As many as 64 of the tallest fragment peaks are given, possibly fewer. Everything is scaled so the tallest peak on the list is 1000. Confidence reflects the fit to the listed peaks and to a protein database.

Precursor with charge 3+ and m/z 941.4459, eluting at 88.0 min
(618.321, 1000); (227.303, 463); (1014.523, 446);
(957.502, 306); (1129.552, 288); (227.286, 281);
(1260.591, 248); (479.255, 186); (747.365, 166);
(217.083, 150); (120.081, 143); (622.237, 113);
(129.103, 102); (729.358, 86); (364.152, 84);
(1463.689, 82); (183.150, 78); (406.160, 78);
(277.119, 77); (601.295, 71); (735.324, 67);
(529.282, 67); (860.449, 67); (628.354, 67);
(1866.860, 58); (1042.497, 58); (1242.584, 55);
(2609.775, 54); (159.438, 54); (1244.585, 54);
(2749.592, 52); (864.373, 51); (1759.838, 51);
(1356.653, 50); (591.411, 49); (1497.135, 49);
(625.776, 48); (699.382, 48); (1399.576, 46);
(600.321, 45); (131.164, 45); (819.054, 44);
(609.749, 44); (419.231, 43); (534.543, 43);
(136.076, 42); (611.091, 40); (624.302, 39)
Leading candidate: SEFEELEAKPTMAVMDGPLEPSSTAR (99%)
Mods: none; Elemental formula: C120H192N30O44S2; Theoretical neutral mass: 2821.3150 Da; Mass error: +0.3 ppm; Matched intensity: 63%; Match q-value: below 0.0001; Neutral mass: 2821.316 Da; Residues whose order the peaks leave open: S1-E2, E7-K9, P10-V14, P21-R26
Fragment matches: y6 618.321, y10 1014.523, y9 957.502, y11 1129.552, y12 1260.591, y9^2 479.255, y7 747.365, b2 217.083, immonium F 120.081, b5 622.237, y7-18 729.358, b3 364.152, int EFE 406.160, int EF 277.119, y6-17 601.295, b6 735.324, y8 860.449, y12-18 1242.584, y17 1759.838

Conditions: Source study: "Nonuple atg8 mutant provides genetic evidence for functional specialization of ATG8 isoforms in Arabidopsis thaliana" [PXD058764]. The origin of the sample is Arabidopsis thaliana. Experimental condition: strain: Col-0; material: seedlings, 7-day-old; extract: streptavidin pull-down of biotinylated proteins, on-bead trypsin digest. Enzyme: trypsin. Fragmentation by HCD; spectra measured on Orbitrap Exploris 480.